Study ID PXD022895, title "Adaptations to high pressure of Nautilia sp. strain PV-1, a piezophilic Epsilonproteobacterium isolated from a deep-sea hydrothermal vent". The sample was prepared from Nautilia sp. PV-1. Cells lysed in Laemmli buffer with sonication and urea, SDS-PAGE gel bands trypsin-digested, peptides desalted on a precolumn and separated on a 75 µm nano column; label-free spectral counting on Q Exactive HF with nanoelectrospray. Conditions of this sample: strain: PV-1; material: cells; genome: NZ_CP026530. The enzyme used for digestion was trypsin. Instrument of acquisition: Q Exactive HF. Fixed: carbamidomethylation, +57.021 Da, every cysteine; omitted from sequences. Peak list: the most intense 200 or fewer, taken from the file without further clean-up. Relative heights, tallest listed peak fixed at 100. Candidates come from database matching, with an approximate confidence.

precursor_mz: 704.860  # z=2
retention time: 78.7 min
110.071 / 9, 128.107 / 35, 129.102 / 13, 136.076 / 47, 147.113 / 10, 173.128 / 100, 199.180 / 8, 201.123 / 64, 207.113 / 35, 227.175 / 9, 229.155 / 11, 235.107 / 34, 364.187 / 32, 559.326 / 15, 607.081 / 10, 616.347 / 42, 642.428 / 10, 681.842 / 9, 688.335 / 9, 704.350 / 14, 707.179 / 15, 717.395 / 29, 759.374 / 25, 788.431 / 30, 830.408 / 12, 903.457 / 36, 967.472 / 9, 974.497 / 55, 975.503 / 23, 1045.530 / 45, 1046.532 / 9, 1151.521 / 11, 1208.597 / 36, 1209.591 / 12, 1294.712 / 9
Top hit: TVYAADATGPAIMK - very high
Monoisotopic mass: 1407.7068 Da; Intensity explained: 77%; Bonds covered: 9 of 13; Source protein: Succinate dehydrogenase flavoprotein subunit (NAMH_0814, B9L9B0); Neutral mass: 1407.705 Da; Residues whose order the peaks leave open: T1-V2, P10-M13
Annotated peaks:
ion	m/z
y1-H2O	129.102
imm(Y)	136.076
y1	147.113
a2	173.128
b2	201.123
YA-CO internal	207.113
YA internal	235.107
b3	364.187
y5	559.326
y6	616.347
y7	717.395
y8	788.431
y9	903.457
y10	974.497
y10+i	975.503
y11	1045.530
y11+i	1046.532
y12	1208.597
y12+i	1209.591